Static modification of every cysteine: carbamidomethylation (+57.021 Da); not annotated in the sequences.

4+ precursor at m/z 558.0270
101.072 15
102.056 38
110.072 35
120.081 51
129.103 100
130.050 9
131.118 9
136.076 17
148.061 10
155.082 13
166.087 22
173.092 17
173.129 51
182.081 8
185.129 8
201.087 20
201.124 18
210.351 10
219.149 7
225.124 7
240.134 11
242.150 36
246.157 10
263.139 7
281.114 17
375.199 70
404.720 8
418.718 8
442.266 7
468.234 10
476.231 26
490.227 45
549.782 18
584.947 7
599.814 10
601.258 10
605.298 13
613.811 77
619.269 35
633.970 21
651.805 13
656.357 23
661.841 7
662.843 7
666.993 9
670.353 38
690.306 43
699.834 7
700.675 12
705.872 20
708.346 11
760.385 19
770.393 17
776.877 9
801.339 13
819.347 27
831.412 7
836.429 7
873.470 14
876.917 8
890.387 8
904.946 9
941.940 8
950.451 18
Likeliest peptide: KEALQQERDQLAEAEDARE
Assignment confidence: firm
Other contenders: none close
Mods: none
Error: +5.4 ppm
Matched intensity: 42%
Bond coverage: 10 of 18
Observed mass: 2228.079 Da
Order not fixed by the main ion series: K1-L4, Q5-D9, A17-R18
Peak identities:
148.061	y1
375.199	y3
490.227	y4
619.269	y5
690.306	y6
819.347	y7
890.387	y8
442.266	b4
549.782	b9++
613.811	b10++
670.353	b11++
705.872	b12++
770.393	b13++
130.050	y1-H2O
601.258	y5-H2O
801.339	y7-H2O
240.134	b2-H2O
605.298	b10-NH3++
661.841	b11-NH3++
101.072	immonium Q
102.056	immonium E

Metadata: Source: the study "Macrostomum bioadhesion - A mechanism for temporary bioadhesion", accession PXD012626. The origin of the sample is Macrostomum lignano. The sample: strain: DV1; material: tail tissue; extract: deglycosylated. Protein digestion was performed with Lys-N. Spectra from Q Exactive, fragmentation method HCD.